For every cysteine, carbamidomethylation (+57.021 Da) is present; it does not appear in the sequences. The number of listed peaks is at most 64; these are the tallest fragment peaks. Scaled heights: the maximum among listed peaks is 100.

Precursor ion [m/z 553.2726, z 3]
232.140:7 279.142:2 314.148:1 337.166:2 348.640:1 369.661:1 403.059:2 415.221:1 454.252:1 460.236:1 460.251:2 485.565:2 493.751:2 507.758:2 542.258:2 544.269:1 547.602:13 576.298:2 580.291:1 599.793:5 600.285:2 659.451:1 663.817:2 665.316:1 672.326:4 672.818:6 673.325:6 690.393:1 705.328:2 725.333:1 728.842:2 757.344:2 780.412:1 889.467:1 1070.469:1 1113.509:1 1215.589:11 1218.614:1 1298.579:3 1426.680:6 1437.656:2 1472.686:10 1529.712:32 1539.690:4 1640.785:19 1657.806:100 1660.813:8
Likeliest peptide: KGQEGGSWRPDLDGR - near certain, 99%
Modifications: none
Chemical formula: C69H108N24O24
Precursor mass error: -0.5 ppm
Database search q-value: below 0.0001
Protein match: Tetratricopeptide repeat family protein (CCNA_01479, A0A0H3C7F9)
Location: 546-560
Neutral mass: 1656.796 Da
Order not shown by the fragments: W8-R9, P10-D11, L12-D13, G14-R15
Fragment ions: 232.140: y2, 279.142: b6^2+, 460.251: y4, 493.751: b9^2+, 507.758: y8^2+, 547.602: prec-NH3^3+, 599.793: b11^2+, 663.817: y12-H2O^2+, 672.326: y6, 672.818: y12^2+, 673.325: y12^2+ M+1, 705.328: b13-NH3^2+, 1215.589: y11, 1426.680: b13, 1472.686: y13, 1529.712: y14, 1657.806: prec

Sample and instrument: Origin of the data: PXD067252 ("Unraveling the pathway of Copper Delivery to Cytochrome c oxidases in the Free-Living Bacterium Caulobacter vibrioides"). The sample originates from Caulobacter vibrioides NA1000. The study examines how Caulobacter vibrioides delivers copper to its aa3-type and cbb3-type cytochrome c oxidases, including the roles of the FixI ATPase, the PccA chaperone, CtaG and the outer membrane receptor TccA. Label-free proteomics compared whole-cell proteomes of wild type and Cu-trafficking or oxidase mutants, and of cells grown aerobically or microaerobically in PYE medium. Sample conditions: strain: NA1000; material: whole cells. The enzyme used for digestion was trypsin. Instrument for these spectra: timsTOF Pro.